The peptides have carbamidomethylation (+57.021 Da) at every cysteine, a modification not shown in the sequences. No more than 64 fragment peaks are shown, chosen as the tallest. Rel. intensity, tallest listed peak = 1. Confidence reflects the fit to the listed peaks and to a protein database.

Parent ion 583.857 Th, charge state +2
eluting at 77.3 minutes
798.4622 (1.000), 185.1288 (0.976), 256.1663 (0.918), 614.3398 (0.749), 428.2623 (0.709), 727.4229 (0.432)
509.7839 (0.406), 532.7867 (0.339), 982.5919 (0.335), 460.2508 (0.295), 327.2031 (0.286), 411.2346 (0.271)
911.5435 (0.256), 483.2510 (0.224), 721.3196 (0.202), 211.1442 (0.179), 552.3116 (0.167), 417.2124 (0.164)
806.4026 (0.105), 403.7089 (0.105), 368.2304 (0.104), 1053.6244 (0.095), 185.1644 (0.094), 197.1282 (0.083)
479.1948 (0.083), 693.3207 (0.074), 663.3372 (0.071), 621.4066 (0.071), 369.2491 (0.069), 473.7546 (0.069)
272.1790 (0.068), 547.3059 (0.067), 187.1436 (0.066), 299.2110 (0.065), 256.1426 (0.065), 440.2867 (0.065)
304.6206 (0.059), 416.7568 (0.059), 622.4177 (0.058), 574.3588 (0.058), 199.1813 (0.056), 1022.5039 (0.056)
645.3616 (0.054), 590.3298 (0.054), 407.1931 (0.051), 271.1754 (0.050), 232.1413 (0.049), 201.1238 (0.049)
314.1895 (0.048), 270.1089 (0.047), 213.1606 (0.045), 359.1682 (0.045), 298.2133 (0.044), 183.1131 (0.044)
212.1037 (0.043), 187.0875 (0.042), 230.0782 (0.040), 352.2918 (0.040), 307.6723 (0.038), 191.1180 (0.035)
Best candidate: IAAIALWPVGR
P(correct): 99%
PTMs: none | Formula: C56H91N15O12 | Calculated monoisotopic mass: 1165.6972 Da | Explained intensity: 61% | Cleavages seen: 8 of 10 | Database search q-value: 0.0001 | Measured neutral mass: 1165.699 Da | Order not shown by the fragments: P8-V9, G10-R11
Explained peaks: y2 +GR = 232.1413, y4 +PV = 428.2623, y5 +W = 614.3398, y5++ = 307.6723, y6 +L = 727.4229, y7 +A = 798.4622, y8 +I = 911.5435, y9 +A = 982.5919, y10 +A = 1053.6244, b2 +IA = 185.1288, b3 +A = 256.1663, b4 +I = 369.2491, b5 +A = 440.2867, y4-NH3 = 411.2346, internal-PV = 197.1282, internal-IAL = 298.2133, internal-AAIA = 327.2031

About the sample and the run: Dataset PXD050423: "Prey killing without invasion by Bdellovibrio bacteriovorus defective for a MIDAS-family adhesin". Sample details: organism: Escherichia coli prey with Bdellovibrio bacteriovorus predator; strain: B. bacteriovorus HD100 Δbd0875 on E. coli S17-1; material: empty bdelloplasts enriched by Percoll gradient; genotype: predator deletion of bd0875 (MIDAS adhesin). The digesting enzyme was trypsin. Fragmentation: HCD; instrument: Q Exactive.